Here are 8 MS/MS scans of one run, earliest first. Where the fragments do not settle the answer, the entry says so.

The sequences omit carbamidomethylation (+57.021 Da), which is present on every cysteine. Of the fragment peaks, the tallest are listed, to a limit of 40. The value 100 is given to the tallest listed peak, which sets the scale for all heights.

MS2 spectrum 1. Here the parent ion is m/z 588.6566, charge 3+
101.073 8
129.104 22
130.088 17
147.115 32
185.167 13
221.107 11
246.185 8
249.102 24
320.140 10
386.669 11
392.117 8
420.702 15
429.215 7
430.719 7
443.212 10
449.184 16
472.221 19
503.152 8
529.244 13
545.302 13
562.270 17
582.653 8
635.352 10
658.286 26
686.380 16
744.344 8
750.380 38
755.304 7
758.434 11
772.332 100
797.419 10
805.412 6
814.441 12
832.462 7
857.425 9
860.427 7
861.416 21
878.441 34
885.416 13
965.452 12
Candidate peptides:
* [Gln->pyro-Glu]-QHAELISGIDKENAKK: fairly confident
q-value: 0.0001
Order not shown by the fragments: Q1-H2, S7-I9, D10-K15
Fragment ions:
101.073 8 imm. Q
129.104 22 y(1)-H2O
130.088 17 y(1)-NH3
147.115 32 y(1)
185.167 13 unknown
221.107 11 a(2)
246.185 8 unknown
249.102 24 b(2)
320.140 10 b(3)
386.669 11 unknown
392.117 8 unknown
420.702 15 unknown
429.215 7 unknown
430.719 7 unknown
443.212 10 unknown
449.184 16 b(4)
472.221 19 unknown
503.152 8 unknown
529.244 13 unknown
545.302 13 y(10)++
562.270 17 b(5)
582.653 8 precursor-H2O+++
635.352 10 unknown
658.286 26 unknown
686.380 16 unknown
744.344 8 unknown
750.380 38 unknown
755.304 7 unknown
758.434 11 y(14)++
772.332 100 unknown
797.419 10 unknown
805.412 6 unknown
814.441 12 unknown
832.462 7 y(7)
857.425 9 unknown
860.427 7 unknown
861.416 21 unknown
878.441 34 unknown
885.416 13 unknown
965.452 12 unknown

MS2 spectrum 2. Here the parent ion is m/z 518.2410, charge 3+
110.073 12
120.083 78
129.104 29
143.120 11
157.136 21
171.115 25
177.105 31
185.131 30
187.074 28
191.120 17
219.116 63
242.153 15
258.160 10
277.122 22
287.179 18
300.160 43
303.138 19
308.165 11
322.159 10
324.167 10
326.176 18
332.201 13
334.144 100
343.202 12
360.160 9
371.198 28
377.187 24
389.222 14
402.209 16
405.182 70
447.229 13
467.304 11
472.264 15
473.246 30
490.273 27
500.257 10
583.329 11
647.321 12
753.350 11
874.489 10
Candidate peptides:
* GFSYHQDAPLDM[Oxidation]R: tentative
Fragment ions:
110.073 12 imm. H
120.083 78 imm. F
129.104 29 unknown
143.120 11 unknown
157.136 21 unknown
171.115 25 unknown
177.105 31 a(2)
185.131 30 unknown
187.074 28 unknown
191.120 17 unknown
219.116 63 unknown
242.153 15 unknown
258.160 10 unknown
277.122 22 unknown
287.179 18 unknown
300.160 43 unknown
303.138 19 unknown
308.165 11 unknown
322.159 10 y(2)
324.167 10 y(5)++
326.176 18 unknown
332.201 13 unknown
334.144 100 unknown
343.202 12 unknown
360.160 9 unknown
371.198 28 unknown
377.187 24 unknown
389.222 14 unknown
402.209 16 unknown
405.182 70 unknown
447.229 13 unknown
467.304 11 unknown
472.264 15 unknown
473.246 30 unknown
490.273 27 unknown
500.257 10 unknown
583.329 11 unknown
647.321 12 y(5)
753.350 11 unknown
874.489 10 unknown

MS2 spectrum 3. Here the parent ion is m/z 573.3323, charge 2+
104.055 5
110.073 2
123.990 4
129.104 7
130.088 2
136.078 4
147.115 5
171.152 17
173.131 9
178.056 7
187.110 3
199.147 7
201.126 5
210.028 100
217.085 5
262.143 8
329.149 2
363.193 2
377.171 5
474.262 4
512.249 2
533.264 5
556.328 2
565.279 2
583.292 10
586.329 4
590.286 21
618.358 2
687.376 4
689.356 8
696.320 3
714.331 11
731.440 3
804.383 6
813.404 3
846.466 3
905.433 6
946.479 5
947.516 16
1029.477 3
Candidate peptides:
* VVTDLDLKDK: confident
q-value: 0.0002
Order not shown by the fragments: D6-K8
Fragment ions:
104.055 5 unknown
110.073 2 unknown
123.990 4 unknown
129.104 7 y(1)-H2O
130.088 2 y(1)-NH3
136.078 4 unknown
147.115 5 y(1)
171.152 17 a(2)
173.131 9 unknown
178.056 7 unknown
187.110 3 unknown
199.147 7 b(2)
201.126 5 unknown
210.028 100 unknown
217.085 5 unknown
262.143 8 y(2)
329.149 2 unknown
363.193 2 unknown
377.171 5 unknown
474.262 4 y(8)++
512.249 2 unknown
533.264 5 unknown
556.328 2 unknown
565.279 2 unknown
583.292 10 unknown
586.329 4 unknown
590.286 21 unknown
618.358 2 y(5)
687.376 4 unknown
689.356 8 unknown
696.320 3 unknown
714.331 11 unknown
731.440 3 y(6)
804.383 6 unknown
813.404 3 unknown
846.466 3 y(7)
905.433 6 unknown
946.479 5 unknown
947.516 16 y(8)
1029.477 3 unknown
Further peaks fit a co-eluting peptide: TTHTAAMVTDVGGVDDK/3 at m/z 573.28, with y(3) 377.17, b(5) 512.25, y(5) 533.26, b(6) 583.29, y(6) 590.29, y(7) 689.36, b(7) 714.33, y(8) 804.38, b(8) 813.40, y(9) 905.43, b(10) 1029.48

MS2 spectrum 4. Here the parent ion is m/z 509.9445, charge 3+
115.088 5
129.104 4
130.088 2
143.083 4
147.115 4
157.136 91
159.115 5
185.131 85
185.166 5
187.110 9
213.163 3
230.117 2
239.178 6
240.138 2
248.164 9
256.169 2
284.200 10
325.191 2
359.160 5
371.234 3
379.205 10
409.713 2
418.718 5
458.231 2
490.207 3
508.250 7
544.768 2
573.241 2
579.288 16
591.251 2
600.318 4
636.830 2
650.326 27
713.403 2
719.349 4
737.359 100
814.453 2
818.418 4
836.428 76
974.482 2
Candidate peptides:
* AALALNCTISQHTK: fairly confident
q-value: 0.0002
Order not shown by the fragments: A4-L5, S10-H12
Fragment ions:
115.088 5 a(2)
129.104 4 y(1)-H2O
130.088 2 y(1)-NH3
143.083 4 b(2)
147.115 4 y(1)
157.136 91 unknown
159.115 5 unknown
185.131 85 unknown
185.166 5 unknown
187.110 9 unknown
213.163 3 unknown
230.117 2 unknown
239.178 6 unknown
240.138 2 unknown
248.164 9 y(2)
256.169 2 b(3)
284.200 10 unknown
325.191 2 unknown
359.160 5 unknown
371.234 3 unknown
379.205 10 unknown
409.713 2 unknown
418.718 5 unknown
458.231 2 unknown
490.207 3 unknown
508.250 7 unknown
544.768 2 y(9)++
573.241 2 unknown
579.288 16 unknown
591.251 2 unknown
600.318 4 y(5)
636.830 2 y(11)++
650.326 27 unknown
713.403 2 y(6)
719.349 4 unknown
737.359 100 unknown
814.453 2 y(7)
818.418 4 unknown
836.428 76 unknown
974.482 2 y(8)
Further peaks fit a co-eluting peptide: ALVSAAEMTK/2 at m/z 510.78, with b(2) 185.13, b(3) 284.20, b(4) 371.23, y(3) 379.21, y(4) 508.25, y(5) 579.29, y(6) 650.33, y(7) 737.36, y(8) 836.43

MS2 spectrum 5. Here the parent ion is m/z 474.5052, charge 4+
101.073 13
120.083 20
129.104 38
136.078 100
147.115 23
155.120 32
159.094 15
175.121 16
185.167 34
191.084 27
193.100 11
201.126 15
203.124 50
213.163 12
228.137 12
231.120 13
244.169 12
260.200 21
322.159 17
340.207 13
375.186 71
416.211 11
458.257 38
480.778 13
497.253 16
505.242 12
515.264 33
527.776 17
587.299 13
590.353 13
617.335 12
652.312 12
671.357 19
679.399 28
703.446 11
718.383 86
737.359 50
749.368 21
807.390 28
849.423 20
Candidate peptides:
* GAAKDYTDLAVDKGTEIK: tentative
Fragment ions:
101.073 13 a(2)
120.083 20 unknown
129.104 38 unknown
136.078 100 imm. Y
147.115 23 y(1)
155.120 32 unknown
159.094 15 unknown
175.121 16 unknown
185.167 34 unknown
191.084 27 unknown
193.100 11 unknown
201.126 15 unknown
203.124 50 unknown
213.163 12 unknown
228.137 12 unknown
231.120 13 unknown
244.169 12 unknown
260.200 21 y(2)
322.159 17 unknown
340.207 13 unknown
375.186 71 unknown
416.211 11 int(KGTE)
458.257 38 unknown
480.778 13 y(9)++
497.253 16 unknown
505.242 12 unknown
515.264 33 unknown
527.776 17 unknown
587.299 13 unknown
590.353 13 unknown
617.335 12 unknown
652.312 12 unknown
671.357 19 unknown
679.399 28 unknown
703.446 11 unknown
718.383 86 y(13)-NH3++
737.359 50 unknown
749.368 21 unknown
807.390 28 unknown
849.423 20 unknown

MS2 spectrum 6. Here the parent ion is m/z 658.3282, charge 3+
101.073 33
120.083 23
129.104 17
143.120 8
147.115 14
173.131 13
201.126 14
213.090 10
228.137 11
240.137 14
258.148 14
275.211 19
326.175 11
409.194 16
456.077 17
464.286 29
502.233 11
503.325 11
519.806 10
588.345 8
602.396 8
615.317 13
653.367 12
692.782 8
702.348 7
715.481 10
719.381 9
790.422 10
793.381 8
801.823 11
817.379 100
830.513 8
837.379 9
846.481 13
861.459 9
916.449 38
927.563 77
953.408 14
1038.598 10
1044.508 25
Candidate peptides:
* RM[Oxidation]QYGQGFQAAMGAEAIK: fairly confident
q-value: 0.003
Order not shown by the fragments: R1-G7, F8-Q9, G13-I17
Fragment ions:
101.073 33 imm. Q
120.083 23 imm. F
129.104 17 y(1)-H2O
143.120 8 unknown
147.115 14 y(1)
173.131 13 unknown
201.126 14 unknown
213.090 10 unknown
228.137 11 unknown
240.137 14 unknown
258.148 14 unknown
275.211 19 unknown
326.175 11 unknown
409.194 16 unknown
456.077 17 unknown
464.286 29 unknown
502.233 11 unknown
503.325 11 unknown
519.806 10 unknown
588.345 8 y(6)
602.396 8 unknown
615.317 13 unknown
653.367 12 unknown
692.782 8 unknown
702.348 7 unknown
715.481 10 unknown
719.381 9 y(7)
790.422 10 y(8)
793.381 8 unknown
801.823 11 unknown
817.379 100 unknown
830.513 8 unknown
837.379 9 b(7)
846.481 13 unknown
861.459 9 y(9)
916.449 38 unknown
927.563 77 unknown
953.408 14 unknown
1038.598 10 unknown
1044.508 25 unknown
Further peaks fit a co-eluting peptide: TREDISDVQPDLVLDKK/3 at m/z 657.69, with y(2) 275.21, b(4) 502.23, y(4) 503.33, y(5) 602.40, b(5) 615.32, b(6) 702.35, y(6) 715.48, b(7) 817.38, y(7) 830.51, b(8) 916.45, y(8) 927.56, b(9) 1044.51

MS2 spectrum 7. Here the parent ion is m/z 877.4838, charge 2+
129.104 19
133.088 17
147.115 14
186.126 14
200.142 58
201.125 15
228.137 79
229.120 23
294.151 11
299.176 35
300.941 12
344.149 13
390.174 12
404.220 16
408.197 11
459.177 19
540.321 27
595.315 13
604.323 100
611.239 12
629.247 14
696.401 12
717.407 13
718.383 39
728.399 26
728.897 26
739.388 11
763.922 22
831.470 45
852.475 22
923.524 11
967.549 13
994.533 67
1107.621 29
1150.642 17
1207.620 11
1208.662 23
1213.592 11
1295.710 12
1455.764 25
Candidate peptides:
* NIAPYEVHLIPVNM[Oxidation]K: confident
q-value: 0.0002
Order not shown by the fragments: N1-I2, P4-V7, H8-L9, P11-V12
Fragment ions:
129.104 19 y(1)-H2O
133.088 17 unknown
147.115 14 y(1)
186.126 14 unknown
200.142 58 a(2)
201.125 15 unknown
228.137 79 b(2)
229.120 23 unknown
294.151 11 y(2)
299.176 35 b(3)
300.941 12 unknown
344.149 13 unknown
390.174 12 int(PYE)
404.220 16 unknown
408.197 11 y(3)
459.177 19 unknown
540.321 27 y(5)-CH4SO
595.315 13 unknown
604.323 100 y(5)
611.239 12 unknown
629.247 14 unknown
696.401 12 y(12)-CH4SO++
717.407 13 y(6)
718.383 39 unknown
728.399 26 y(12)++
728.897 26 y(12)++ isotope
739.388 11 int(PYEVHL)
763.922 22 y(13)++
831.470 45 unknown
852.475 22 unknown
923.524 11 unknown
967.549 13 y(8)
994.533 67 unknown
1107.621 29 unknown
1150.642 17 b(10)
1207.620 11 unknown
1208.662 23 unknown
1213.592 11 unknown
1295.710 12 unknown
1455.764 25 unknown
Further peaks fit a co-eluting peptide: LDDDSTLYLNSLQEK/2 at m/z 877.44, with b(2) 229.12, b(3) 344.15, y(3) 404.22, b(4) 459.18, y(6) 718.38, y(7) 831.47, y(8) 994.53, y(9) 1107.62, y(10) 1208.66, y(11) 1295.71

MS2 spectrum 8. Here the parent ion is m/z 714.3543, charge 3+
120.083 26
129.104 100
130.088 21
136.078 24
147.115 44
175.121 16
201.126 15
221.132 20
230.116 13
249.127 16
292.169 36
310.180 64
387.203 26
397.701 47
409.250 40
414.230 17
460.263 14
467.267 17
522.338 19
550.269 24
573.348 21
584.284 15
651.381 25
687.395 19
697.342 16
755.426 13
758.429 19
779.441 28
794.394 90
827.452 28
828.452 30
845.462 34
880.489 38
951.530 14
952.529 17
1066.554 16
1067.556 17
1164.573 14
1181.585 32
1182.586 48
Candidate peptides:
* FTGQGEKLEDLEPFYPDR: fairly confident
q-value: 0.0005
Order not shown by the fragments: F1-T2, G3-E12, P16-D17
Fragment ions:
120.083 26 imm. F
129.104 100 unknown
130.088 21 unknown
136.078 24 imm. Y
147.115 44 unknown
175.121 16 y(1)
201.126 15 unknown
221.132 20 a(2)
230.116 13 unknown
249.127 16 b(2)
292.169 36 unknown
310.180 64 unknown
387.203 26 y(3)
397.701 47 y(6)++
409.250 40 unknown
414.230 17 unknown
460.263 14 unknown
467.267 17 unknown
522.338 19 unknown
550.269 24 y(4)
573.348 21 unknown
584.284 15 unknown
651.381 25 unknown
687.395 19 unknown
697.342 16 y(5)
755.426 13 unknown
758.429 19 unknown
779.441 28 unknown
794.394 90 y(6)
827.452 28 unknown
828.452 30 unknown
845.462 34 unknown
880.489 38 unknown
951.530 14 unknown
952.529 17 unknown
1066.554 16 unknown
1067.556 17 unknown
1164.573 14 unknown
1181.585 32 unknown
1182.586 48 unknown
Further peaks fit a co-eluting peptide: KYPALNASIDDATQEIVYK/3 at m/z 713.71, with y(1) 147.12, b(2) 292.17, y(2) 310.18, y(3) 409.25, b(4) 460.26, y(4) 522.34, b(5) 573.35, y(5) 651.38, b(6) 687.40, b(7) 758.43, y(6) 779.44, b(8) 845.46, y(7) 880.49, y(8) 951.53, y(9) 1066.55, y(10) 1181.59

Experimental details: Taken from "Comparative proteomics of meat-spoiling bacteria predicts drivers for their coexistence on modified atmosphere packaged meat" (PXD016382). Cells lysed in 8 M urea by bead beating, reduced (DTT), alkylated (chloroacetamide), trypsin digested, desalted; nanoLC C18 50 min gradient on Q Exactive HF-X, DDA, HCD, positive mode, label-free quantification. Conditions of this sample: material: bacterial cells; medium: meat simulation medium; time: exponential growth phase. The proteins had been digested by trypsin. Data were collected with HCD fragmentation on Q Exactive HF-X.